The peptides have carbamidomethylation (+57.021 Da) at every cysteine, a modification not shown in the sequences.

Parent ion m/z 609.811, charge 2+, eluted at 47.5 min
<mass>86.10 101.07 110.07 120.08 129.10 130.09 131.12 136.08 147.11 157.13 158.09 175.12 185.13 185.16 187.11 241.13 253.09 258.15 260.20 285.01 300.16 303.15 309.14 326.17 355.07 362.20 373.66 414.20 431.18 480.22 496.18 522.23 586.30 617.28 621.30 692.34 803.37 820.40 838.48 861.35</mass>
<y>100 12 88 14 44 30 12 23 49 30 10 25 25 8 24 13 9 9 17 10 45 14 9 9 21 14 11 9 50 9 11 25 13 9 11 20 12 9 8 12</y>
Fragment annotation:
* 147.11 = y1
* 362.20 = y3
* 522.23 = y4
* 621.30 = y5
* 692.34 = y6
* 820.40 = y7
* 185.13 = b2
* 300.16 = b3
* 129.10 = y1-H2O
* 130.09 = y1-NH3
* 258.15 = y2-NH3
* 803.37 = y7-NH3
* 157.13 = a2
* 414.20 = int ADVQ
* 86.10 = Imm-L/I
* 101.07 = Imm-Q
Top candidate: LADVQAVCSQK
Confidence: 99%
Formula: C50H87N15O18S; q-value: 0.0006; From protein: Ribonuclease pancreatic (RNASE1, P61823); Position in protein: 77-87; Precursor neutral mass: 1217.607 Da; Residues whose order the peaks leave open: L1-A2, S9-Q10

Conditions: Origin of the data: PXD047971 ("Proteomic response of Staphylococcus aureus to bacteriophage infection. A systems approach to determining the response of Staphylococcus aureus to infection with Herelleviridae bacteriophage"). Biological source: Staphylococcus aureus. Recorded for this sample: strain: SA191REV (sequence type 239); material: cells; medium: LB. Proteolytic enzyme: trypsin. Data acquired on Q Exactive HF.